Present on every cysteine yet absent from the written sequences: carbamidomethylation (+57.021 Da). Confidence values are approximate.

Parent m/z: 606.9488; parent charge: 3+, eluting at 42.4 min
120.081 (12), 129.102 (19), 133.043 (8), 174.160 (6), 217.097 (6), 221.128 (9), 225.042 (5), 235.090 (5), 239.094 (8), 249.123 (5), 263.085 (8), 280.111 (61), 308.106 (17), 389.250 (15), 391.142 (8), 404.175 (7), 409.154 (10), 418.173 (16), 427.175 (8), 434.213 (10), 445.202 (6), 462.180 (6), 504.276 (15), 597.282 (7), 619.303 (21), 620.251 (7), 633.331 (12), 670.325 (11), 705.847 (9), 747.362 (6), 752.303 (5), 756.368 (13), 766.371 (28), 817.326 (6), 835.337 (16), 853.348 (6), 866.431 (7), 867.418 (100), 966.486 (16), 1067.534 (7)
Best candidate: CFTAGTNTVTFN(deam)DGGKK (0.99)
Modified residues: deamidation on N12 | Formula: C77H119N21O28S | Theoretical neutral mass: 1817.8254 Da | Neutral mass: 1817.825 Da
Fragment ions:
120.081 → immonium F
129.102 → y1-H2O
133.043 → a1
221.128 → internal FT-CO
249.123 → internal FT
280.111 → a2
308.106 → b2
389.250 → y4
391.142 → b3-H2O
409.154 → b3
434.213 → y8++
462.180 → b4-H2O
504.276 → y5
619.303 → y6
620.251 → b6-H2O
670.325 → y13++
705.847 → y14++
747.362 → y15-H2O++
752.303 → b7
756.368 → y15++
766.371 → y7
835.337 → b8-H2O
853.348 → b8
867.418 → y8
966.486 → y9
1067.534 → y10

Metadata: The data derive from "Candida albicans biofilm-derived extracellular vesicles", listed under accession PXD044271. The sample was prepared from Candida albicans. Experimental condition: strain: SC5314; material: biofilm-derived extracellular vesicles; medium: RPMI 1640 with HEPES; time: 48 h biofilm growth. Digested with trypsin. Acquisition instrument: Q Exactive HF.